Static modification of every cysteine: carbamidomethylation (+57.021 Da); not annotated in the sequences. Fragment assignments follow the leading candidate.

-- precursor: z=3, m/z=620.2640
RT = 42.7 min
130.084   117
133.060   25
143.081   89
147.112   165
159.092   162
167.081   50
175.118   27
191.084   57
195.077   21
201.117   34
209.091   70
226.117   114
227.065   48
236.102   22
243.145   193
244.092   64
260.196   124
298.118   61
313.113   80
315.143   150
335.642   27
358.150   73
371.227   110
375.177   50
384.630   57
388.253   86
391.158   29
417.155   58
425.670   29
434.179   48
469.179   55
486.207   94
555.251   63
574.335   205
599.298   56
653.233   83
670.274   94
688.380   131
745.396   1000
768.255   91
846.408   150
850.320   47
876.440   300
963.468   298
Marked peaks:
- 147.112: y1 +K
- 260.196: y2 +I
- 388.253: y3 +Q
- 574.335: y4 +W
- 688.380: y5 +N
- 745.396: y6 +G
- 876.440: y7 +M
- 963.468: y8 +S
- 243.145: b2 +NK
- 653.233: b5 +S[Phospho]NE
- 768.255: b6 +D
- 384.630: b6²⁺
- 371.227: y3-NH3
- 226.117: b2-NH3
- 555.251: b5-H3PO4
- 670.274: b6-H3PO4
- 335.642: b6-H3PO4²⁺
- 244.092: NE internal
- 315.143: WQ internal
- 358.150: GNW internal
- 486.207: GNWQ internal
- 159.092: imm W
Rank 1: NKS[Phospho]NEDQSMGNWQIK (firm)
Elemental formula: C73H116N23O30PS | Intensity explained: 75% | Cleavages seen: 11 of 14 | Protein: Prelamin-A/C (LMNA, P02545) | Protein positions: 456-470 | Order taken from the database: N1-K2, S3-E5

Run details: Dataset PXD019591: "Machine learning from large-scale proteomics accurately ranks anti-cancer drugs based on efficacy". The origin of the sample is Homo sapiens. Sample conditions: material: cancer cell line. The digest was prepared with trypsin. Recorded on Q Exactive Plus.